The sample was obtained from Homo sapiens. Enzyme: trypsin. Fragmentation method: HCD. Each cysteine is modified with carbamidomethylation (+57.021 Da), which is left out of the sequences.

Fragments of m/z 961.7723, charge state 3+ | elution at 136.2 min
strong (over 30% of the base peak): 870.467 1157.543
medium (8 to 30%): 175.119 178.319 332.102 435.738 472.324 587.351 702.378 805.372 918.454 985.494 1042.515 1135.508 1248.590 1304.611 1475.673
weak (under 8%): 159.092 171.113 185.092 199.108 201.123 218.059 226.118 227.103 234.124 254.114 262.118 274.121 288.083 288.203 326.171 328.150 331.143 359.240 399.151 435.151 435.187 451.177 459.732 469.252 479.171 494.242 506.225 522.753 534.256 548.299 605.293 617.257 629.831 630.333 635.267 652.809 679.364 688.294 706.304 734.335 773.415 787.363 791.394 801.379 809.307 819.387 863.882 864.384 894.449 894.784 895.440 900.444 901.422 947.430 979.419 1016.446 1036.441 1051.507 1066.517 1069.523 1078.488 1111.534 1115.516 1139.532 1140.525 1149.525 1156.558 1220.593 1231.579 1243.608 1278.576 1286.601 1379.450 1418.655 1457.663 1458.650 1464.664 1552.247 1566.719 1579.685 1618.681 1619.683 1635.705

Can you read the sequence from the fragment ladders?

The precursor ion (m/z 961.7723, charge 3+) has a neutral mass of 2882.295 Da.

From a start of water plus a proton (19.018), the y ions read from the C-terminal end:
y1 175.119: +156.101 = R
y2 288.203: +113.084 = L/I
y3 359.240: +71.037 = A
y4 472.324: +113.084 = L/I
y5 587.351: +115.027 = D
y6 702.378: +115.027 = D
y7 773.415: +71.037 = A
y8 870.467: +97.052 = P
y9 985.494: +115.027 = D
y10 1042.515: +57.021 = G
y11 1157.543: +115.028 = possibly D
y12 1304.611: +147.068 = F
y13 1418.655: +114.044 = N
y14 1475.673: +57.018 = G
y15 1635.705: +160.032 = C(+57.02)
Whole peptide (MH+) minus the last y ion: 1247.60 = a gap (residues unknown)

b ladder as read from the N-terminus, with a proton (1.007) as the base:
b? 534.256: +533.249 = a gap (residues unknown)
b? 605.293: +71.037 = A
b? 734.335: +129.042 = E
b? 805.372: +71.037 = A
b? 918.454: +113.082 = L/I
b? 1078.488: +160.034 = C(+57.02)
b? 1135.508: +57.020 = G
b? 1248.590: +113.082 = L/I
b? 1579.685: +331.095 = a gap (residues unknown)

Sequence with mass gaps: [533.249 Da]AEALCGLCGNF[115.028 Da]GDPADDLALR. L is written for L/I.

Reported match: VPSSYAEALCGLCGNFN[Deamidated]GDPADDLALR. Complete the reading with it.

The gap of 533.249 is VPSSY, calculated 533.249.
The gap of 115.028 is N[Deamidated], calculated 115.027.
Its calculated mass is 2882.285 Da, and the precursor gives 2882.295.

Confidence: 0.99
What each peak is: 171.113 is GL internal | 175.119 is y1 | 185.092 is PS internal | 218.059 is CG internal | 234.124 is NF-CO internal | 262.118 is NF internal | 274.121 is LC internal | 288.083 is N[Deamidated]GD internal | 288.203 is y2 | 331.143 is LCG internal | 332.102 is CGN internal | 359.240 is y3 | 399.151 is DPAD internal | 435.151 is FN[Deamidated]GD internal | 435.187 is PSSY internal | 435.738 is y8^2+ | 472.324 is y4 | 479.171 is CGNF internal | 506.225 is PSSYA internal | 534.256 is b5 | 587.351 is y5 | 605.293 is b6 | 635.267 is PSSYAE internal | 652.809 is y12^2+ | 702.378 is y6 | 734.335 is b7 | 773.415 is y7 | 787.363 is b8-H2O | 805.372 is b8 | 870.467 is y8 | 900.444 is b9-H2O | 918.454 is b9 | 985.494 is y9 | 1042.515 is y10 | 1078.488 is b10 | 1135.508 is b11 | 1139.532 is y11-H2O | 1140.525 is y11-NH3 | 1157.543 is y11 | 1220.593 is a12 | 1248.590 is b12 | 1286.601 is y12-H2O | 1304.611 is y12 | 1418.655 is y13 | 1457.663 is y14-H2O | 1458.650 is y14-NH3 | 1475.673 is y14 | 1579.685 is b15 | 1618.681 is y15-NH3 | 1619.683 is y15-NH3 isotope | 1635.705 is y15